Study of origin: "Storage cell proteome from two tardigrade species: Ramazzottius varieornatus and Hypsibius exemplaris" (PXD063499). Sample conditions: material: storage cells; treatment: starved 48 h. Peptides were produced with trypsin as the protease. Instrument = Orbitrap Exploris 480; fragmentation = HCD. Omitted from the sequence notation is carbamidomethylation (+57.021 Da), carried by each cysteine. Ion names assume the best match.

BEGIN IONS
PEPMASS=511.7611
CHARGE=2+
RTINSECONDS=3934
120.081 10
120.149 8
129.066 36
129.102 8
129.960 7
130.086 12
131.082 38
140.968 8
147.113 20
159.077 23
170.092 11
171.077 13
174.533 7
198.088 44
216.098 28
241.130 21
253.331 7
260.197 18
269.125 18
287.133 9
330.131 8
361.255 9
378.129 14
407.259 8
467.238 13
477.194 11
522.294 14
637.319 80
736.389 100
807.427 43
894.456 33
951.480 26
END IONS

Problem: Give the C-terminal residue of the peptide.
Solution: K, lysine.

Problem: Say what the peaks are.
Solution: y1 +K at 147.11 | y2 +I at 260.20 | y4 +DF at 522.29 | y5 +D at 637.32 | y6 +V at 736.39 | y7 +A at 807.43 | y8 +S at 894.46 | y9 +G at 951.48 | b2 +AG at 129.07 | b3 +S at 216.10 | b4 +A at 287.13 | y1-H2O at 129.10 | y1-NH3 at 130.09 | y9-H2O++ at 467.24 | b3-H2O at 198.09 | b4-H2O at 269.13 | internal SA-CO at 131.08 | internal SA at 159.08 | internal VDD at 330.13 | internal DDF at 378.13 | immonium F at 120.08

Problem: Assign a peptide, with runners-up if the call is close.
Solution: AGSAVDDFIK
Reliability: confident
Runners-up: none in contention

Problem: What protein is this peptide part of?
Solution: 6-phosphogluconate dehydrogenase, decarboxylating (BV898_03446, A0A1W0X5K1, Hypsibius exemplaris), residues 79 to 88.

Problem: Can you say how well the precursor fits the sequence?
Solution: The error is -0.4 ppm relative to the theoretical m/z of 511.7613.

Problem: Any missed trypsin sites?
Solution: No site was missed.